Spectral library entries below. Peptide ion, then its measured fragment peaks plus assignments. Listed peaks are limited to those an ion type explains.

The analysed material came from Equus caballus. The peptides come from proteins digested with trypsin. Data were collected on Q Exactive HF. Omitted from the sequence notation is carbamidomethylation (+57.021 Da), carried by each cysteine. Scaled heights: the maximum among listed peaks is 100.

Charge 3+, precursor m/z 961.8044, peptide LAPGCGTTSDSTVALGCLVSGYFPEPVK
130.09 10 y1-NH3+
133.04 14 immonium C(cam)
136.08 13 immonium Y
143.12 4 internal VA-CO
147.11 25 y1+
157.13 14 a2+
169.13 23 internal PV-CO
171.11 4 internal VA
185.13 13 b2+
197.13 16 internal PV
199.11 4 internal PE-CO
218.06 10 internal GC
226.12 5 internal APG
227.10 18 internal PE
242.15 4 internal ALG
246.13 13 internal CL-CO
246.18 5 y2+
274.12 9 internal CL
308.12 6 internal SGY
315.11 9 internal PGC
325.22 9 y3-H2O+
331.14 16 internal LGC
343.23 100 y3+
373.19 4 internal CLV
423.23 4 internal PEPV
454.27 5 y4-H2O+
569.33 80 y5+
657.30 4 b7+
716.40 20 y6+
879.46 11 y7+
936.48 39 y8+
1023.52 57 y9+
1122.58 33 y10+
1130.48 5 b12-H2O+
1148.49 14 b12+
1229.55 9 b13-H2O+
1235.66 10 y11+
1247.56 10 b13+
1318.60 18 b14+
1395.69 4 y12+
1396.71 4 y12+ isotope
1452.71 12 y13+
Probability: 0.99

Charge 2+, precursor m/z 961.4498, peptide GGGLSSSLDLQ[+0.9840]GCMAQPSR
175.12 23 y1+
257.16 10 a4+
262.15 15 y2+
285.16 11 b4+
359.20 100 y3+
487.27 17 y4+
906.39 77 y8+
1035.44 17 y9+
1148.52 22 y10+
1263.55 40 y11+
1463.67 19 y13+
1550.70 16 y14+
Probability: 0.90

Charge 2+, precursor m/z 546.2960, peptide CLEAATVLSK
130.09 14 y1-NH3+
133.04 26 a1+
147.11 14 y1+
234.15 13 y2+
246.13 100 a2+
274.12 17 b2+
347.23 15 y3+
403.16 6 b3+
446.30 4 y4+
689.42 6 y7+
818.46 7 y8+
Probability: 0.99

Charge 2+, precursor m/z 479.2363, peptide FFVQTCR
133.04 2 immonium C(cam)
158.09 8 y1-NH3+
175.12 22 y1+
212.10 2 internal QT-H2O
219.15 11 internal FV-CO
228.13 9 internal VQ
230.11 1 internal QT
247.14 1 internal FV
262.09 7 internal TC
267.15 100 a2+
295.15 26 b2+
318.12 15 y2-NH3+
329.18 5 internal VQT
335.15 6 y2+
419.17 9 y3-NH3+
436.20 24 y3+
546.25 11 y4-H2O+
547.23 13 y4-NH3+
564.26 49 y4+
645.31 1 y5-H2O+
646.30 2 y5-NH3+
663.33 95 y5+
810.39 23 y6+
Probability: 0.99